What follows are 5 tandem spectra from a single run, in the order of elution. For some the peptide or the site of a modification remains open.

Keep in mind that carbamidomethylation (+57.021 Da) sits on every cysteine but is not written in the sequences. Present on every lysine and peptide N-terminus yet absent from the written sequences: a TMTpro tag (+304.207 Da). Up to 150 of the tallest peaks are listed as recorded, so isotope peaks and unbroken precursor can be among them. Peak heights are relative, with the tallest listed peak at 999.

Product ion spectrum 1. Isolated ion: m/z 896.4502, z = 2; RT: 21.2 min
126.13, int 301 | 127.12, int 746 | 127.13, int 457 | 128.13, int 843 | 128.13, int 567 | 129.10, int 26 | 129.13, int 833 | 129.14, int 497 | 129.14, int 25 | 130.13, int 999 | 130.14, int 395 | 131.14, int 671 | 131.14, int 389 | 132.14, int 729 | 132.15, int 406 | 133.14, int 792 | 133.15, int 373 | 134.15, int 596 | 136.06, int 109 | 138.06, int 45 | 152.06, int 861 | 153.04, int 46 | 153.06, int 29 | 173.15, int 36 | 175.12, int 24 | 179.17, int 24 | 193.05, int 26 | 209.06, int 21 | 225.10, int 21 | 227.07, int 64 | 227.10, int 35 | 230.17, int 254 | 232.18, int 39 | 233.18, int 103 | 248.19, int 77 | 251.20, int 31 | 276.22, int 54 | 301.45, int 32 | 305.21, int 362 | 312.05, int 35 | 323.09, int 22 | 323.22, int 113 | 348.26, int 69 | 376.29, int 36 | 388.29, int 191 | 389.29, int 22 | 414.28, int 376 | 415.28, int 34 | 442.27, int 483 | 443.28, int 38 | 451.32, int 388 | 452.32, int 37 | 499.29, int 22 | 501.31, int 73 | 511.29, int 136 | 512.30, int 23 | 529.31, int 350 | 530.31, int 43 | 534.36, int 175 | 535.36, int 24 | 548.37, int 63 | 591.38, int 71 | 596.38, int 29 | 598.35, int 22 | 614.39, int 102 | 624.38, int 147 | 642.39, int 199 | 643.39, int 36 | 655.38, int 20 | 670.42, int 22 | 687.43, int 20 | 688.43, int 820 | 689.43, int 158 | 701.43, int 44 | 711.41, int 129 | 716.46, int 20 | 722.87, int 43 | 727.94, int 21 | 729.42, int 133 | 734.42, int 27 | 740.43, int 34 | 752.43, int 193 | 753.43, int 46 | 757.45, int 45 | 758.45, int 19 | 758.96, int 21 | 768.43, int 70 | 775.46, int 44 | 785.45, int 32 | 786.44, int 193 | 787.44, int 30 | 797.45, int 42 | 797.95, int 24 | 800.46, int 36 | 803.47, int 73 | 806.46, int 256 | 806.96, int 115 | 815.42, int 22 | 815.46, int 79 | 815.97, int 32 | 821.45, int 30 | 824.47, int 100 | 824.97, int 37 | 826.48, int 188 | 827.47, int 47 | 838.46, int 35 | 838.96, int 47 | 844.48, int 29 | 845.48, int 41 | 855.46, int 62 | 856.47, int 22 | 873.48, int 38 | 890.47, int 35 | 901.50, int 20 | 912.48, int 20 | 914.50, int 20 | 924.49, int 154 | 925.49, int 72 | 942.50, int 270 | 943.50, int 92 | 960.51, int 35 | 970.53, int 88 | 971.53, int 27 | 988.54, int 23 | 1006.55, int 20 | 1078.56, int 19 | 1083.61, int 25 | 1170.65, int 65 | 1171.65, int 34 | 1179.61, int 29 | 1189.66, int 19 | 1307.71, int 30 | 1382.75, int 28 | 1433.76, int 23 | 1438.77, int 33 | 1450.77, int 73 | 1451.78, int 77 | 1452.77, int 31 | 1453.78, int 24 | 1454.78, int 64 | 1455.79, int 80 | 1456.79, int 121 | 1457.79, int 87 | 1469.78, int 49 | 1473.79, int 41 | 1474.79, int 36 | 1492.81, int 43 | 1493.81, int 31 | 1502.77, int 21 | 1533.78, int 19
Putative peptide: HSLSGSS(+79.97)PGM(+15.99)K [0.98]
Matched intensity: 73%
Protein match: Serine/arginine repetitive matrix protein 2 (Srrm2, Q8BTI8)
Stretches of unproven order: none
Annotated peaks: 130.13 reporter | 128.13 reporter | 129.13 reporter | 688.43 y4-CH4SO | 133.14 reporter | 127.12 reporter | 132.14 reporter | 131.14 reporter | 134.15 reporter | 128.13 reporter | 129.14 reporter | 442.27 b1 | 127.13 reporter | 132.15 reporter | 130.14 reporter | 131.14 reporter | 451.32 y1 | 414.28 a1 | 133.15 reporter | 305.21 cleaved tag | 529.31 b2 | 126.13 reporter | 942.50 b7-H3PO4 | 642.39 b3 | 752.43 y4 | 786.44 b5 | 534.36 y2-CH4SO | 689.43 y4-CH4SO+i | 624.38 b3-H2O | 511.29 b2-H2O | 729.42 b4 | 711.41 b4-H2O | 614.39 a3 | 943.50 b7-H3PO4+i | 501.31 a2 | 591.38 y3-CH4SO | 768.43 b5-H2O | 855.46 b6-H2O | 753.43 y4+i | 701.43 a4 | 530.31 b2+i | 845.48 a6 | 873.48 b6 | 443.28 b1+i | 452.32 y1+i | 643.39 b3+i | 415.28 a1+i | 821.45 y5-H3PO4 | 787.44 b5+i | 734.42 y4-H2O | 129.14 reporter | 535.36 y2-CH4SO+i | 512.30 b2-H2O+i | 598.35 y2 | 856.47 b6-H2O+i | 655.38 y3 | 758.45 a5

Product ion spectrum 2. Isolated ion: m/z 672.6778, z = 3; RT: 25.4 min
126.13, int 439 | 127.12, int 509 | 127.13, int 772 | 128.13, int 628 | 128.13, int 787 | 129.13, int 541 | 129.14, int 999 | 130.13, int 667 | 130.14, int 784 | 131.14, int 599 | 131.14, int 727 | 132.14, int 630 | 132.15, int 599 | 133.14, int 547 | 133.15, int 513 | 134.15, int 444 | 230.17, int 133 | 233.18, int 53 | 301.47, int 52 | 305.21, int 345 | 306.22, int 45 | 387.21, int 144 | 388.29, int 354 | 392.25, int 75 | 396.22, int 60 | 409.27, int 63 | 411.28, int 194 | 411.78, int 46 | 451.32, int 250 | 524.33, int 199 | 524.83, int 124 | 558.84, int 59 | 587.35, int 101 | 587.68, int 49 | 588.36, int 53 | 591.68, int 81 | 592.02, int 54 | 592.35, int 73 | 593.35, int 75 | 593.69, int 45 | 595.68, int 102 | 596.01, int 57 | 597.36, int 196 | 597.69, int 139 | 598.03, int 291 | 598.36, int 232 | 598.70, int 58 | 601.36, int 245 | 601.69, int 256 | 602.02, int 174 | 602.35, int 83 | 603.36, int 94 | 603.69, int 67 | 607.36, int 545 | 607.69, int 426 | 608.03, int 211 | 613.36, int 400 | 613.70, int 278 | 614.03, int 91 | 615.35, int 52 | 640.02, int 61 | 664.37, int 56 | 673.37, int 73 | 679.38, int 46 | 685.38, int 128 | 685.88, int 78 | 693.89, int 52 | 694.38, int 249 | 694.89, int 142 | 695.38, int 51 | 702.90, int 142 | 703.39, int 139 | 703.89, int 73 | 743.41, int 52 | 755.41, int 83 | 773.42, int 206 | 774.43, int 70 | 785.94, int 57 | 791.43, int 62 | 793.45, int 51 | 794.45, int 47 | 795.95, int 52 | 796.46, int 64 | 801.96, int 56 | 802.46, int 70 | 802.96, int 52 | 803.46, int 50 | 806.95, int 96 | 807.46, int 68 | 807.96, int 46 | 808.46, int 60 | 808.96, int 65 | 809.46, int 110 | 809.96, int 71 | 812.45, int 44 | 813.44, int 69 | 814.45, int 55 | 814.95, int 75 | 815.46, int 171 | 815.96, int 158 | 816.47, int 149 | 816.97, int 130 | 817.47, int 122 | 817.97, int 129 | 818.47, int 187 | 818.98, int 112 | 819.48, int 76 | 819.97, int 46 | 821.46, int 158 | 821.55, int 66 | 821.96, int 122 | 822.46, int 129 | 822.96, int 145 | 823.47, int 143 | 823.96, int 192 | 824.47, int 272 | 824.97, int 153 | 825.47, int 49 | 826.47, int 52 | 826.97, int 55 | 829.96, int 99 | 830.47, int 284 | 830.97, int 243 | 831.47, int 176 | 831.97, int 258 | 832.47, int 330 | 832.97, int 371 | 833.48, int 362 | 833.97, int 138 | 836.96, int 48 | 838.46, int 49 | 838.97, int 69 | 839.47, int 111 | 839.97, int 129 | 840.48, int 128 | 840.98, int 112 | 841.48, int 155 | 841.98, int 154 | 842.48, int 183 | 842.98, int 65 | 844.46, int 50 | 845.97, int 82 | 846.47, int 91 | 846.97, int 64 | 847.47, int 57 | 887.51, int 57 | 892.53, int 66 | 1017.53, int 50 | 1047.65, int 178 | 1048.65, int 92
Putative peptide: SS(+79.97)RSS(+79.97)PELTRK [0.60]; SSRS(+79.97)S(+79.97)PELTRK [0.25]
The peaks do not settle the modification site.
Protein match: Serine/arginine repetitive matrix protein 2 (Srrm2, Q8BTI8)
Annotated peaks (best match): 129.14 reporter | 128.13 reporter | 130.14 reporter | 127.13 reporter | 131.14 reporter | 130.13 reporter | 132.14 reporter | 128.13 reporter | 131.14 reporter | 132.15 reporter | 133.14 reporter | 129.13 reporter | 133.15 reporter | 127.12 reporter | 134.15 reporter | 126.13 reporter | 305.21 cleaved tag | 451.32 y1 | 524.33 y6^2 | 411.28 y4^2 | 1047.65 y6 | 524.83 y6^2+i | 1048.65 y6+i | 392.25 b1 | 821.55 y4 | 640.02 prec-H3PO4^3 | 558.84 y7-H3PO4^2 | 411.78 y4^2+i | 306.22 cleaved tag+i

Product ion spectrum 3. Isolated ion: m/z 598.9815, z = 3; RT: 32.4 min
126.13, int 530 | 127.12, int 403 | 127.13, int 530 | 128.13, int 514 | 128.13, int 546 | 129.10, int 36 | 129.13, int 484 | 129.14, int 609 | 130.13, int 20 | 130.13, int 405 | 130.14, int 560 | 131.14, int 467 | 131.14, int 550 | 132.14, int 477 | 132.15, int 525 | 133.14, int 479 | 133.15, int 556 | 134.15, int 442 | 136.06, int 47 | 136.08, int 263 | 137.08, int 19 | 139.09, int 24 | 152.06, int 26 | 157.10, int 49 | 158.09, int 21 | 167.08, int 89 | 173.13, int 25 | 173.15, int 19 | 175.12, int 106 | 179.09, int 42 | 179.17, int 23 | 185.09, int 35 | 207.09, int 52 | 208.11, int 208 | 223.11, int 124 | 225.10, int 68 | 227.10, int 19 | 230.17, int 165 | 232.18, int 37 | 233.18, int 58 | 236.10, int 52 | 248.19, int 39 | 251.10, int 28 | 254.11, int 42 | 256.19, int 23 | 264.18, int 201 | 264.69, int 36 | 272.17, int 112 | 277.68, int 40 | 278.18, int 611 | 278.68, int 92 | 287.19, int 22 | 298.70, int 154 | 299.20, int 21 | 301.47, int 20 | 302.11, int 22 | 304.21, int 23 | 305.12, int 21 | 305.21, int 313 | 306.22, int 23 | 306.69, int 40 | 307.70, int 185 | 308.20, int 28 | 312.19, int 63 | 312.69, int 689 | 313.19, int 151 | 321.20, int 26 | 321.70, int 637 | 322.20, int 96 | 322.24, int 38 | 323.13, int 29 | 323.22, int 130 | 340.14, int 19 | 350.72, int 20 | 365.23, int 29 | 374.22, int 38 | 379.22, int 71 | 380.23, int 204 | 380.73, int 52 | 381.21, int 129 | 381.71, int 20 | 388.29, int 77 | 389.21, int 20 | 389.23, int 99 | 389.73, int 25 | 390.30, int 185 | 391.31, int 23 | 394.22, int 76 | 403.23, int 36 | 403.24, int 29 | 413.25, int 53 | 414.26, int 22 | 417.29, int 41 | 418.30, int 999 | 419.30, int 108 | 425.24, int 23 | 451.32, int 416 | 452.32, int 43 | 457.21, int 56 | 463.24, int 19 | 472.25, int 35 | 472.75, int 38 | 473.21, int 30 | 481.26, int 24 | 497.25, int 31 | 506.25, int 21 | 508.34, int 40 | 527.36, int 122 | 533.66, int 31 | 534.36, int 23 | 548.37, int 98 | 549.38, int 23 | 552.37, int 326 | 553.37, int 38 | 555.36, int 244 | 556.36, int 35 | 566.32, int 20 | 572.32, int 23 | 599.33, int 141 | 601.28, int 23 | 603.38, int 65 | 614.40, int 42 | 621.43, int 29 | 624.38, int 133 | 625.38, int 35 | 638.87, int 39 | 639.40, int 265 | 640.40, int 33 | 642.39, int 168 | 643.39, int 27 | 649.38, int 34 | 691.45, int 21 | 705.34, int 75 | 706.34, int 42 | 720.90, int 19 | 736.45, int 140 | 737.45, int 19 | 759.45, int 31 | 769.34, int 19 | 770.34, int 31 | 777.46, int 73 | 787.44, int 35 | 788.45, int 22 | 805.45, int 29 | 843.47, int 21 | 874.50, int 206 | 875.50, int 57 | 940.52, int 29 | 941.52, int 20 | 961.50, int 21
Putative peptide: LHSYSS(+79.97)PSTK [0.80]; LHSYS(+79.97)SPSTK [0.15]
The peaks do not settle the modification site.
Protein match: RNA-binding protein 15 (Rbm15, Q0VBL3)
Annotated peaks (best match): 418.30 b1 | 312.69 b3-H2O^2 | 321.70 b3^2 | 278.18 b2^2 | 129.14 reporter | 130.14 reporter | 133.15 reporter | 131.14 reporter | 128.13 reporter | 126.13 reporter | 127.13 reporter | 132.15 reporter | 128.13 reporter | 129.13 reporter | 133.14 reporter | 132.14 reporter | 131.14 reporter | 134.15 reporter | 451.32 y1 | 130.13 reporter | 127.12 reporter | 552.37 y2 | 305.21 cleaved tag | 639.40 y3 | 136.08 imm(Y) | 555.36 b2 | 390.30 a1 | 642.39 b3 | 313.19 b3-H2O^2+i | 736.45 y4 | 624.38 b3-H2O | 223.11 int SY-CO | 527.36 a2 | 419.30 b1+i | 322.20 b3^2+i | 278.68 b2^2+i | 167.08 int PS-H2O | 394.22 b4-H2O^2 | 777.46 a4 | 225.10 int HS | 207.09 int HS-H2O | 157.10 int PS-CO | 452.32 y1+i | 614.40 a3 | 553.37 y2+i | 403.23 b4^2 | 185.09 int PS | 625.38 b3-H2O+i | 787.44 b4-H2O | 556.36 b2+i | 640.40 y3+i | 805.45 b4 | 403.24 y5-H3PO4^2 | 251.10 int SY | 643.39 b3+i | 481.26 b6-H3PO4^2 | 306.22 cleaved tag+i | 534.36 y2-H2O | 391.31 a1+i | 788.45 b4-H2O+i | 961.50 b6-H3PO4 | 130.13 reporter | 566.32 prec-H3PO4^3 | 137.08 imm(Y)+i | 737.45 y4+i

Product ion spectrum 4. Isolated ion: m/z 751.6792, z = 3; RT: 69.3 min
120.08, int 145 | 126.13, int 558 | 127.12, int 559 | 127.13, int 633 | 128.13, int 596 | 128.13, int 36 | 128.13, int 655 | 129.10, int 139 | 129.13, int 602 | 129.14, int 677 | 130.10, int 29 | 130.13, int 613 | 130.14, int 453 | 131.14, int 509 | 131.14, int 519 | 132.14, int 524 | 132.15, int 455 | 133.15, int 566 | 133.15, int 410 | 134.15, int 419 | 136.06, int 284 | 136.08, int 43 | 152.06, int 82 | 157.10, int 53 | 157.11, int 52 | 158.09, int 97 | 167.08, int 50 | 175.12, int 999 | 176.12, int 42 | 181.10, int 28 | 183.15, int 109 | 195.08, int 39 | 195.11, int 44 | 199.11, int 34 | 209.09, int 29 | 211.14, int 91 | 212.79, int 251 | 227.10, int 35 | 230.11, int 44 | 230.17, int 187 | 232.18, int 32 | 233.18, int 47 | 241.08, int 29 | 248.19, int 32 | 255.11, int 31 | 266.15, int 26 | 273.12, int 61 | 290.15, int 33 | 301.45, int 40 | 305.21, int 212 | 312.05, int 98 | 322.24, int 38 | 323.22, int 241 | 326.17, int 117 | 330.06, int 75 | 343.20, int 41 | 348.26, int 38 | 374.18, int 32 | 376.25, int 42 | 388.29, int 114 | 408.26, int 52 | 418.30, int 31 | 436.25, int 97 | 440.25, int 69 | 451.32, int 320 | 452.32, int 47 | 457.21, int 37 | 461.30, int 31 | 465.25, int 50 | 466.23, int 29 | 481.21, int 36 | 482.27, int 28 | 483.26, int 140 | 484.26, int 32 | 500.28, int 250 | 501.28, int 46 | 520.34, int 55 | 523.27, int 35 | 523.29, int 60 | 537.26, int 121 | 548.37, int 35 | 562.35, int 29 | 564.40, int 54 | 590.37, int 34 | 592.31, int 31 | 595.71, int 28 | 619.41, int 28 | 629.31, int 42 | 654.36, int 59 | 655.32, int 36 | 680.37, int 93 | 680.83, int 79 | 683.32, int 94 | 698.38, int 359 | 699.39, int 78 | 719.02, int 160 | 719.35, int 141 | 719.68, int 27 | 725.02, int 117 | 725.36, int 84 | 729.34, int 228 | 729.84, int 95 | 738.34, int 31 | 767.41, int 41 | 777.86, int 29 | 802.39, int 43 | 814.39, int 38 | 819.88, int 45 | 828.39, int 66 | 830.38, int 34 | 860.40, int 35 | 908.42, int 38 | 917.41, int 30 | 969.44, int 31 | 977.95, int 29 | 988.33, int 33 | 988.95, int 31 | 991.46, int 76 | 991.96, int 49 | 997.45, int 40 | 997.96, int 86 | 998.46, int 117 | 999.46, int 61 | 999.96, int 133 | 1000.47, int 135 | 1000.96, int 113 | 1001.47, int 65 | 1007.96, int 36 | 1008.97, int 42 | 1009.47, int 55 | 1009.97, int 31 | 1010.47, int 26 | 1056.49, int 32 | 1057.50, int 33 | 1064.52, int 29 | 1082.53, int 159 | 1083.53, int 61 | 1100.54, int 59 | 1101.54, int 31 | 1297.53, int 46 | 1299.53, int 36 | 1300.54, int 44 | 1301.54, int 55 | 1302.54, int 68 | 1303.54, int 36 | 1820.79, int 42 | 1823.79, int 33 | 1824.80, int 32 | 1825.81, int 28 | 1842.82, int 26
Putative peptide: MSCFSRPSMS(+79.97)PTPLDR [0.99]
Matched intensity: 71%
Protein match: Serine/arginine repetitive matrix protein 2 (Srrm2, Q8BTI8)
Stretches of unproven order: P7-S8, M9-S10, P11-T12, P13-L14
Annotated peaks: 175.12 y1 | 129.14 reporter | 128.13 reporter | 127.13 reporter | 130.13 reporter | 129.13 reporter | 128.13 reporter | 133.15 reporter | 127.12 reporter | 126.13 reporter | 132.14 reporter | 131.14 reporter | 131.14 reporter | 132.15 reporter | 130.14 reporter | 134.15 reporter | 133.15 reporter | 698.38 y6 | 500.28 y4 | 729.34 b10-H3PO4^2 | 305.21 cleaved tag | 719.02 prec-H3PO4^3 | 1082.53 y10-H3PO4 | 120.08 imm(F) | 719.35 prec-H3PO4^3+i | 483.26 y4-NH3 | 537.26 b6^2 | 326.17 int PLD | 183.15 int PL-CO | 158.09 y1-NH3 | 436.25 b1 | 729.84 b10-H3PO4^2+i | 683.32 b3 | 680.37 y6-H2O | 211.14 int PL | 699.39 y6+i | 828.39 b12-H3PO4^2 | 273.12 y2-NH3 | 1083.53 y10-H3PO4+i | 523.29 b2 | 408.26 a1 | 157.11 y1-H2O | 501.28 y4+i | 802.39 a4 | 629.31 b8^2 | 176.12 y1+i | 767.41 y7-H3PO4 | 128.13 reporter | 655.32 a3 | 860.40 y15-H3PO4^2 | 830.38 b4 | 199.11 int PT | 1057.50 b6-NH3+i | 290.15 y2 | 1056.49 b6-NH3 | 484.26 y4-NH3+i | 917.41 b5 | 777.86 b11-H3PO4^2 | 482.27 y4-H2O | 181.10 int PT-H2O | 719.68 prec-H3PO4^3+2i

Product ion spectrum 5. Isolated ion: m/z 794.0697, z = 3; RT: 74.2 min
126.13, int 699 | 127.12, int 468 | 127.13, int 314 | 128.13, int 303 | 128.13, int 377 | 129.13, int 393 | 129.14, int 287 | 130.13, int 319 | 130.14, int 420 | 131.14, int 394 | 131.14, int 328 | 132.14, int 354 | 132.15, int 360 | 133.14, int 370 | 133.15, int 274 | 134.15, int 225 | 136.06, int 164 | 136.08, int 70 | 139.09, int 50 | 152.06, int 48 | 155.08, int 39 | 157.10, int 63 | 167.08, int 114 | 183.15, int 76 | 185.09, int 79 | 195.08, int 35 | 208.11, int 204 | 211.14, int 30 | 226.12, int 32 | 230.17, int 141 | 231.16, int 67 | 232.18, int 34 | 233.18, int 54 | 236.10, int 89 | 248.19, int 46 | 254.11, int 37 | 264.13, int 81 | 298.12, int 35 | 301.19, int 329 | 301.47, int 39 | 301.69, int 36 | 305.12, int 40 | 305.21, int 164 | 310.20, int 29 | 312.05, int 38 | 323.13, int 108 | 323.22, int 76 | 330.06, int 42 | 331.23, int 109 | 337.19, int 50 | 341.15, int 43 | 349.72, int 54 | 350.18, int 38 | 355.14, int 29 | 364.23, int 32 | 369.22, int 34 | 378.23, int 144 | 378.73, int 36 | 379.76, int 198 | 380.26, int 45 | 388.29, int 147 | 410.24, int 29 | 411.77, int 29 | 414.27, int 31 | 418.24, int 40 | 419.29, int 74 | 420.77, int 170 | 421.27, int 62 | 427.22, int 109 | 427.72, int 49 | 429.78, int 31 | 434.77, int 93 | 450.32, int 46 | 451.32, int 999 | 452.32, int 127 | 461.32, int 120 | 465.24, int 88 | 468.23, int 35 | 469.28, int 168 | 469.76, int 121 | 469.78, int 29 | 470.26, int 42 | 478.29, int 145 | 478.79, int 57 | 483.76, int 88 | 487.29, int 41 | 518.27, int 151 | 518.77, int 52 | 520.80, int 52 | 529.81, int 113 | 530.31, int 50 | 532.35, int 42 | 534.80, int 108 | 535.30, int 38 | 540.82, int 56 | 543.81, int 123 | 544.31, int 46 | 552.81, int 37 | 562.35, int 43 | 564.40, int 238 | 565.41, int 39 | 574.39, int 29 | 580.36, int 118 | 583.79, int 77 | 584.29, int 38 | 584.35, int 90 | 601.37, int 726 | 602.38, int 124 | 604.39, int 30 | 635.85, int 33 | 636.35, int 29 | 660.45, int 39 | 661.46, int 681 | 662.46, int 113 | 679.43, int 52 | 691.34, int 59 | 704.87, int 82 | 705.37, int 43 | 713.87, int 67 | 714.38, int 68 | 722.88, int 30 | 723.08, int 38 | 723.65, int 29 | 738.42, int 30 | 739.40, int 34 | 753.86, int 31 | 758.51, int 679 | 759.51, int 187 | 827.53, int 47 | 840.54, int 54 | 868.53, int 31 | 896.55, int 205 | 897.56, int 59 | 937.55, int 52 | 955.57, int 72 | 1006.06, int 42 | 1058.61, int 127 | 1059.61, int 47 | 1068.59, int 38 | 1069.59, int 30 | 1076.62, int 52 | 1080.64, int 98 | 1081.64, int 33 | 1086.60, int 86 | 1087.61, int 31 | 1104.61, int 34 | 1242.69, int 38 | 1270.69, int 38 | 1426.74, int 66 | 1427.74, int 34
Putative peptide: RAS(+79.97)PGLSMPSSS(+79.97)PPIK [0.95]
Matched intensity: 71%
Protein match: Krueppel-like factor 3 (Klf3, Q60980)
Stretches of unproven order: P4-G5, S7-S12
Annotated peaks: 451.32 y1 | 601.37 b3-H3PO4 | 126.13 reporter | 661.46 y3 | 758.51 y4 | 127.12 reporter | 130.14 reporter | 131.14 reporter | 129.13 reporter | 128.13 reporter | 133.14 reporter | 132.15 reporter | 132.14 reporter | 301.19 b3-H3PO4^2 | 131.14 reporter | 130.13 reporter | 127.13 reporter | 128.13 reporter | 129.14 reporter | 133.15 reporter | 564.40 y2 | 134.15 reporter | 379.76 y4^2 | 759.51 y4+i | 305.21 cleaved tag | 518.27 b7-H2O^2 | 478.29 b7-H3PO4^2 | 378.23 b5-H3PO4^2 | 452.32 y1+i | 602.38 b3-H3PO4+i | 543.81 b8-H3PO4^2 | 461.32 b1 | 167.08 int PS-H2O | 662.46 y3+i | 331.23 y3^2 | 427.22 b5^2 | 434.77 b6-H3PO4^2 | 483.76 b6^2 | 1086.60 b8-H3PO4 | 185.09 int PS | 583.79 b8-H2O^2 | 183.15 int PI-CO | 955.57 b7-H3PO4 | 231.16 b1^2 | 157.10 int PS-CO | 478.79 b7-H3PO4^2+i | 349.72 b4-H3PO4^2 | 518.77 b7-H2O^2+i | 427.72 b5^2+i | 827.53 y5-H3PO4 | 544.31 b8-H3PO4^2+i | 380.26 y4^2+i | 532.35 b2 | 565.41 y2+i | 155.08 int PG | 1270.69 b10-H3PO4 | 350.18 b3^2 | 584.29 b8-H2O^2+i | 378.73 b5-H3PO4^2+i | 301.69 b3-H3PO4^2+i | 635.85 b10-H3PO4^2 | 868.53 b6-H3PO4 | 1087.61 b8-H3PO4+i | 414.27 y5-H3PO4^2 | 211.14 int PI | 636.35 b10-H3PO4^2+i

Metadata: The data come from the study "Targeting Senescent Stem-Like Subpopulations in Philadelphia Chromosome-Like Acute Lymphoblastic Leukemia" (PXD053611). In terms of species, the sample is from Mus musculus. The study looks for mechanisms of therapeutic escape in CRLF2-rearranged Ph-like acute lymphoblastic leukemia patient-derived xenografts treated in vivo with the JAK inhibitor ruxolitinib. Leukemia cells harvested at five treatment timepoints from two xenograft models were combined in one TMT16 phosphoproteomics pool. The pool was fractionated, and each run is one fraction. Cells were lysed, digested, desalted and labelled with TMT16, then pooled. The pool was separated by high-pH HPLC into 40 fractions concatenated to 20. Phosphopeptides were enriched with TiO2 and analysed on a Q Exactive HF. Sample conditions: run type: fraction series; material: leukemia cells from xenograft; health: CRLF2-rearranged Ph-like B-cell acute lymphoblastic leukemia; treatment: ruxolitinib in vivo; extract: TiO2 phosphopeptide enrichment; mixed channels: ruxolitinib 0, 3, 7, 28, 56 days in two xenograft models; fraction: 2. Cleaved with trypsin. Note that the data were acquired on Q Exactive HF with HCD fragmentation.